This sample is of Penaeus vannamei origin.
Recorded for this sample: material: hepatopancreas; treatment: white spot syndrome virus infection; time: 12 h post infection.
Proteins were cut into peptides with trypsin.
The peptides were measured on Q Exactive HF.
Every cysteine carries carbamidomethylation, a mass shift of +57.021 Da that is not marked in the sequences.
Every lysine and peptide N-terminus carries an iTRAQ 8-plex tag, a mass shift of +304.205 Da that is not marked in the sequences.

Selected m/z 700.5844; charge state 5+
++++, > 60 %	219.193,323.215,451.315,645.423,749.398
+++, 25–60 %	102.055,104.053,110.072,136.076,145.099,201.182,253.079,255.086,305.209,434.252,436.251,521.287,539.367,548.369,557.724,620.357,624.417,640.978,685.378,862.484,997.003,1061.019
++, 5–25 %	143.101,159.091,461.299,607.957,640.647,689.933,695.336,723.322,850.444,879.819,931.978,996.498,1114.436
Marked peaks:
  451.315 y1
  548.369 y2
  645.423 y3
  323.215 y3^2
  539.367 y4^2
  624.417 y6^2
  689.933 y7^2
  879.819 y17^3
  434.252 b1
  521.287 b2
  620.357 b3
  749.398 b4
  862.484 b5
  850.444 b12^2
  931.978 b13^2
  996.498 b14^2
  1061.019 b15^2
  102.055 imm. E
  104.053 imm. M
  110.072 imm. H
  136.076 imm. Y
  997.003 b14^2 iso1
Call: ESVELPLTHPEYYEEMGIKPPK
Probability correct: 99%
Mods: only the fixed ones
Theoretical neutral mass: 3497.8884 Da
Mass error: -0.8 ppm
Share of listed intensity explained: 61%
Backbone bonds with an ion: 14 of 21
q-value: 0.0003
Protein match: 26S protease regulatory subunit 4 (C7M84_023157, A0A3R7NCQ6)
Protein's organism: Penaeus vannamei
Precursor neutral mass: 3497.886 Da
Residues whose order the peaks leave open: P6-Y12, G17-I18